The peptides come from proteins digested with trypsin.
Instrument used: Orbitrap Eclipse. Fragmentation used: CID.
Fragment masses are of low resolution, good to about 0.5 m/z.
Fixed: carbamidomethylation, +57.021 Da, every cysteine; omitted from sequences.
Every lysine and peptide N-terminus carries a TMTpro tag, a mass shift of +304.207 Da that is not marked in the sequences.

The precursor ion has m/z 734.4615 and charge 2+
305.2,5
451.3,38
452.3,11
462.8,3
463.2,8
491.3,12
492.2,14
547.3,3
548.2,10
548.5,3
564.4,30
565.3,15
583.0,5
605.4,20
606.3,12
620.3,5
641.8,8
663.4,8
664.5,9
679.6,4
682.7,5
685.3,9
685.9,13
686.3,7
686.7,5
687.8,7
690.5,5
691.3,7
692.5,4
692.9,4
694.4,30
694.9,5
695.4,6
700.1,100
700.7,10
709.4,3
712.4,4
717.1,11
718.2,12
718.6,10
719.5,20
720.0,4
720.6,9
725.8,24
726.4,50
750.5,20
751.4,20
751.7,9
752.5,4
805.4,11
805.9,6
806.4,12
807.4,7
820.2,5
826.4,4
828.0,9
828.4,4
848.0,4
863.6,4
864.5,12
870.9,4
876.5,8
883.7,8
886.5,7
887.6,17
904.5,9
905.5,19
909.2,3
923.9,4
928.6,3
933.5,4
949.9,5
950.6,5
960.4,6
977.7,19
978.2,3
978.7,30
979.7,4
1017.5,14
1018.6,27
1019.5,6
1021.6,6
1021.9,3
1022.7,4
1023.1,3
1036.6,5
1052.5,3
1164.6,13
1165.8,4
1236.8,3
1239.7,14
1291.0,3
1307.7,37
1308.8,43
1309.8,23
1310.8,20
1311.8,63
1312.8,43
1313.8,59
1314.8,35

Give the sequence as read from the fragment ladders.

Precursor (2+) at m/z 734.4615: neutral mass 1466.908 Da.

With water plus a proton (19.018) as the starting point, the y ladder from the C-terminus reads:
y1 451.3: +432.3 = K(+304.21)
y2 564.4: +113.1 = L/I
y3 663.4: +99.0 = V
y4 750.5: +87.1 = S
y5 863.6: +113.1 = L/I
y6 977.7: +114.1 = N
The whole peptide (MH+) lies 490.2 above the last y ion, matching W with the terminal +304.21

The b-ion series, read from the N-terminus, with a start of 1.007 (one proton):
b1 491.3: +490.3 = W with the terminal +304.21
b2 605.4: +114.1 = N
b3 718.6: +113.2 = L/I
b4 805.4: +86.8 = S
b5 904.5: +99.1 = V
b6 1017.5: +113.0 = L/I
From the last b ion to the whole peptide (MH+, less water): 432.4 = K(+304.21)

The peptide that matches is WNISVLK, with a calculated mass of 1466.911 Da. The masses do not tell L from I, so that choice is not read from the ladders.

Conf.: almost certain
Interpreted peaks:
* 451.3 = y1
* 452.3 = y1 isotope
* 491.3 = b1
* 564.4 = y2
* 605.4 = b2
* 663.4 = y3
* 690.5 = a3
* 718.6 = b3
* 726.4 = precursor-17^2
* 750.5 = y4
* 805.4 = b4
* 863.6 = y5
* 886.5 = b5-18
* 887.6 = b5-17
* 904.5 = b5
* 977.7 = y6
* 1017.5 = b6